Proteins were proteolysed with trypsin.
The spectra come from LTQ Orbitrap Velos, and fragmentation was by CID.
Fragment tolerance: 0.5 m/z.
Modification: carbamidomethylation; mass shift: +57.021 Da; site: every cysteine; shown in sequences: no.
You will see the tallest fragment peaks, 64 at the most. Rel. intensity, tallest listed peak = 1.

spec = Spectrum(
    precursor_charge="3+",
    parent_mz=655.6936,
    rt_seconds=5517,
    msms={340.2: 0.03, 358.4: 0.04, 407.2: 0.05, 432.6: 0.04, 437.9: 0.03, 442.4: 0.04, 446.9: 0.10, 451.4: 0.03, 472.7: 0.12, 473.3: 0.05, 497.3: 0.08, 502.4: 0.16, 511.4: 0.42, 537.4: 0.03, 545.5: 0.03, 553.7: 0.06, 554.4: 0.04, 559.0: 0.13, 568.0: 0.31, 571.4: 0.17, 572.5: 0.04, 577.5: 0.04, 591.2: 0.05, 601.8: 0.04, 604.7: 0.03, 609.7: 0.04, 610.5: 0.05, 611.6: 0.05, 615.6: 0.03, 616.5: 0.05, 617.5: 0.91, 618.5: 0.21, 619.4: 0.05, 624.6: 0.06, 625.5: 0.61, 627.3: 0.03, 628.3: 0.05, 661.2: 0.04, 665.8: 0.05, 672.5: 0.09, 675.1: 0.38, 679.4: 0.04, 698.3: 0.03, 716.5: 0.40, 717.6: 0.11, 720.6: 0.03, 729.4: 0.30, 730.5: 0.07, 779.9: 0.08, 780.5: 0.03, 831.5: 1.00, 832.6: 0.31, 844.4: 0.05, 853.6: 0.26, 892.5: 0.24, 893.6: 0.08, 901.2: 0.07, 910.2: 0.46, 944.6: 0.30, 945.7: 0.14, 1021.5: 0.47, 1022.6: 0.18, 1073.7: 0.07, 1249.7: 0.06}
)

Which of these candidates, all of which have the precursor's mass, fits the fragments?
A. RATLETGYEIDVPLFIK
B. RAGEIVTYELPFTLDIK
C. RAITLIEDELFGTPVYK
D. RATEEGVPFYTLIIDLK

Answer: A
The number of matched b and y ions is 25 for A, 5 for B, 5 for C and 5 for D.

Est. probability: 0.99
Peak assignments: y3 at 407.2; y5 at 617.5; y6 at 716.5; y7 at 831.5; y8 at 944.6; y8(2+) at 472.7; y9 at 1073.7; y9(2+) at 537.4; b4 at 442.4; b5 at 571.4; b6 at 672.5; b7 at 729.4; b8 at 892.5; b8(2+) at 446.9; b9 at 1021.5; b9(2+) at 511.4; b10(2+) at 568.0; b11 at 1249.7; b11(2+) at 625.5; b12(2+) at 675.1; b14(2+) at 779.9; b15(2+) at 853.6; b16(2+) at 910.2; b5-NH3 at 554.4; b10-H2O(2+) at 559.0; y4-H2O or b9-H2O(2+) at 502.4; b5 M+1 at 572.5; y5 M+1 at 618.5; y6 M+1 at 717.6; b7 M+1 at 730.5; y7 M+1 at 832.6; b8 M+1 at 893.6; y8 M+1 at 945.7; b9 M+1 at 1022.6